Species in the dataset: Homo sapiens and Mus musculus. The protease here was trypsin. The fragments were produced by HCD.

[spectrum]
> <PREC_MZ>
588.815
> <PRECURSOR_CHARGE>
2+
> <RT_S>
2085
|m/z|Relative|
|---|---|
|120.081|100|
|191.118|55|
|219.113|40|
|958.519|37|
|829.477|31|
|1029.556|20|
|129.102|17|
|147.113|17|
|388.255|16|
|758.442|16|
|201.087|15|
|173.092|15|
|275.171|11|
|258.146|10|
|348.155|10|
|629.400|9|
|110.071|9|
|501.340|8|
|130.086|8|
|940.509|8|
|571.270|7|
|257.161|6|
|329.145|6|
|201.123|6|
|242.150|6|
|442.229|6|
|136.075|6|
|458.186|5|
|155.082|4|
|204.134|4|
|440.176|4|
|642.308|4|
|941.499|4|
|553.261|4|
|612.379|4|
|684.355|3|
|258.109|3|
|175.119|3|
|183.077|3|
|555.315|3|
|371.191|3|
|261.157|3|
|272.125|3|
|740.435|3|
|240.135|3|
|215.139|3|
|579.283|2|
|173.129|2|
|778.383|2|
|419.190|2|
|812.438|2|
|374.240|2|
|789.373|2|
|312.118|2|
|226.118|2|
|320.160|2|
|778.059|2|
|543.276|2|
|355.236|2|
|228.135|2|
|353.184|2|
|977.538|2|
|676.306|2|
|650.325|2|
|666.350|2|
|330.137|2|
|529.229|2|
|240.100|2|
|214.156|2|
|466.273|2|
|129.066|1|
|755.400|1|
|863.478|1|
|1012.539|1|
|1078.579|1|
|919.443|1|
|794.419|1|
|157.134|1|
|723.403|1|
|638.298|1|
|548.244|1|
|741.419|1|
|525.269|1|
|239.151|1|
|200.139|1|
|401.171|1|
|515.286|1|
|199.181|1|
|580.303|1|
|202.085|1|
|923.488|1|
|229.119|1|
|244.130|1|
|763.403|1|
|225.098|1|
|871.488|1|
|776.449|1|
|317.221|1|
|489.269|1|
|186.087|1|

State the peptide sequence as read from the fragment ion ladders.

For precursor m/z 588.815 and charge 2+: neutral mass 1175.615 Da.

y-ion series, C-terminus onward, starting at 19.018 (water plus a proton):
y1 147.113: +128.095 = K
y2 275.171: +128.058 = Q
y3 388.255: +113.084 = L/I
y4 501.340: +113.085 = L/I
y5 629.400: +128.060 = Q
y6 758.442: +129.042 = E
y7 829.477: +71.035 = A
y8 958.519: +129.042 = E
y9 1029.556: +71.037 = A
From the final y ion to the full peptide (MH+): 147.07 = F

Reading the b ions from the N-terminus, with a proton (1.007) as the start:
b2 219.113: +218.106 = a gap that may be A + F (this step gives no order)
b3 348.155: +129.042 = E
b4 419.190: +71.035 = A
b? 789.373: +370.183 = an unread stretch
MH+ less water exceeds the last b ion by 369.24, corresponding to an unread stretch

Answer: the peptide is FAEAEQIIQK, with calculated mass 1175.619 Da. The ladders do not distinguish L from I.

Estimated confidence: 99%
Interpreted peaks: imm F 120.081, y1-H2O 129.102, y1-NH3 130.086, y1 147.113, int AE-CO 173.092, int AE-H2O 183.077, a2 191.118, int AE 201.087, int QI-CO 214.156, b2 219.113, int EQ-H2O 240.100, int QI 242.150, y2-H2O 257.161, int EQ 258.109, y2-NH3 258.146, int AEA 272.125, y2 275.171, a3 320.160, int AEQ 329.145, b3 348.155, int EQI-H2O 353.184, int QII 355.236, int EQI 371.191, y3 388.255, b4 419.190, int AEQI 442.229, int EAEQ 458.186, y4 501.340, y9++ 515.286, precursor-NH3++ 580.303, y5 629.400, y6-H2O 740.435, y6-NH3 741.419, y6 758.442, b7 789.373, y7 829.477, y8-H2O 940.509, y8-NH3 941.499, y8 958.519, y9-NH3 1012.539, y9 1029.556